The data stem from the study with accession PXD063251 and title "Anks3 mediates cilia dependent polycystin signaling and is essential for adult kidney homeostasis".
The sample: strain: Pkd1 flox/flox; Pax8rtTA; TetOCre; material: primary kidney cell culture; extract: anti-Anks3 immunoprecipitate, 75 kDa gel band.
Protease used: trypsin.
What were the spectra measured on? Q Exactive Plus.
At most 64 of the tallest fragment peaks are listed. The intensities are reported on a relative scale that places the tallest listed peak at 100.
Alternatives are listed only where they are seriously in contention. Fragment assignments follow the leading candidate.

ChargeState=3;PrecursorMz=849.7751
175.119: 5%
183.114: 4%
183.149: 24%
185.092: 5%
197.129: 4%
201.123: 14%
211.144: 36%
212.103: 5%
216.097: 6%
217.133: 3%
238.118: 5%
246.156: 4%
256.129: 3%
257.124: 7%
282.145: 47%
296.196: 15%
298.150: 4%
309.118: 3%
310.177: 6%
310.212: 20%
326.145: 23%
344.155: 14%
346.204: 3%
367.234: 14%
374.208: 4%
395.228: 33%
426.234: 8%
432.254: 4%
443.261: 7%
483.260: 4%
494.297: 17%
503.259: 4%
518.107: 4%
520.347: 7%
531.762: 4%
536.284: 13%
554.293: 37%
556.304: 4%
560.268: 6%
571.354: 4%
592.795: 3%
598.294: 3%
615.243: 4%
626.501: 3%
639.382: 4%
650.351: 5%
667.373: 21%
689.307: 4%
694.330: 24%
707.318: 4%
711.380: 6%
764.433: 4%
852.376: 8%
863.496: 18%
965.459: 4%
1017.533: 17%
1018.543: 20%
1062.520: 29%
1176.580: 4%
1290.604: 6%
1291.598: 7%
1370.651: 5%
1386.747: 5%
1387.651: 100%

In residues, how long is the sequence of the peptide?
Number of residues: 23.

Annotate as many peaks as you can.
[(310.177, "y2 +YK"), (560.268, "y4 +SY"), (689.307, "y5 +E"), (852.376, "y6 +Y"), (965.459, "y7 +L"), (1062.520, "y8 +P"), (531.762, "y8^2"), (1290.604, "y11 +GGN"), (1387.651, "y12 +P"), (694.330, "y12^2"), (185.092, "b2 +[Acetyl]-AA"), (282.145, "b3 +P"), (395.228, "b4 +L"), (494.297, "b5 +V"), (367.234, "a4"), (183.114, "internal LS-18"), (183.149, "internal PL-28"), (197.129, "internal VP"), (201.123, "internal LS"), (211.144, "internal PL"), (212.103, "internal NP"), (216.097, "internal SQ"), (257.124, "internal QQ"), (310.212, "internal PLV"), (326.145, "internal PGGN"), (344.155, "internal SQQ"), (374.208, "internal PLY"), (426.234, "internal PLSQ"), (520.347, "internal PLVPL"), (536.284, "internal PGGNPL"), (554.293, "internal PLSQQ"), (667.373, "internal PLSQQI"), (1291.598, "y11 iso1")]

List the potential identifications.
[Acetyl]-AAPLVPLSQQIPGGNPLYESYYK (confidence 0.99)

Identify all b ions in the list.
b2, b3, b4 and b5.

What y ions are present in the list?
y2, y4, y5, y6, y7, y8, y11 and y12.

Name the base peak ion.
At m/z 1387.651: y12, corresponding to the last 12 residues (PGGNPLYESYYK), charge 1+.